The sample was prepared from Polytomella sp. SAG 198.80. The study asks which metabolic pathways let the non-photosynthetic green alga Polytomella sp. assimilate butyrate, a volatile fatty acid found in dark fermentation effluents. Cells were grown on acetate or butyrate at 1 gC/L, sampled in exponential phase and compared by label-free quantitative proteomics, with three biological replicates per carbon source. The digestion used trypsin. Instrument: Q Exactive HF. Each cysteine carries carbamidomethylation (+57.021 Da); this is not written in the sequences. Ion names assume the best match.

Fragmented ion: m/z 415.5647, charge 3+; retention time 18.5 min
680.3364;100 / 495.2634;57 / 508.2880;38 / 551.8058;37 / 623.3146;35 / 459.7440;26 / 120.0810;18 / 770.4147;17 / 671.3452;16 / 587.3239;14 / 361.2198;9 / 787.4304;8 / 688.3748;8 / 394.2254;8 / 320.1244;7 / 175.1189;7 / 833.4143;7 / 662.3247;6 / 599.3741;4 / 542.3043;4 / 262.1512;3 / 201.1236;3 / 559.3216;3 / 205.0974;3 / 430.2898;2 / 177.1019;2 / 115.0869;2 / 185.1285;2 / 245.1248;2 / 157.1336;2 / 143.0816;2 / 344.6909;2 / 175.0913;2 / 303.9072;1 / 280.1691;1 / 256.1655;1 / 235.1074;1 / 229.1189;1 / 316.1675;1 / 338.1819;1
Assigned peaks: 175.1189 -> y1 +R, 430.2898 -> y3 +VR, 280.1691 -> y4++ +E, 688.3748 -> y5 +E, 344.6909 -> y5++, 394.2254 -> y6++ +V, 459.7440 -> y7++ +M, 495.2634 -> y8++ +A, 551.8058 -> y9++ +L, 587.3239 -> y10++ +A, 143.0816 -> b2 +AA, 256.1655 -> b3 +L, 542.3043 -> y4-NH3, 671.3452 -> y5-NH3, 770.4147 -> y6-NH3, 115.0869 -> a2, 157.1336 -> internal-AL-CO, 185.1285 -> internal-AL, 201.1236 -> internal-VE-CO, 229.1189 -> internal-VE, 316.1675 -> internal-LAM
Peptide: AALAMVEEVRR
Conf.: confident
Lower-ranked matches: -
Mods: none; Monoisotopic mass: 1243.6707 Da; Intensity explained: 46%; Bonds covered: 9 of 10; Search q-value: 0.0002; Protein: H(+)-exporting diphosphatase (PPAR00522_LOCUS9440, A0A6U0VPJ2); Position in protein: 607-617; Precursor neutral mass: 1243.672 Da; Residues whose order the peaks leave open: V9-R10
Probable co-eluting peptide: FGDFVSR, 2+, precursor 414.21. Ions: 205.0974 -> b2, 262.1512 -> y2, 320.1244 -> b3, 361.2198 -> y3, 508.2880 -> y4, 623.3146 -> y5, 680.3364 -> y6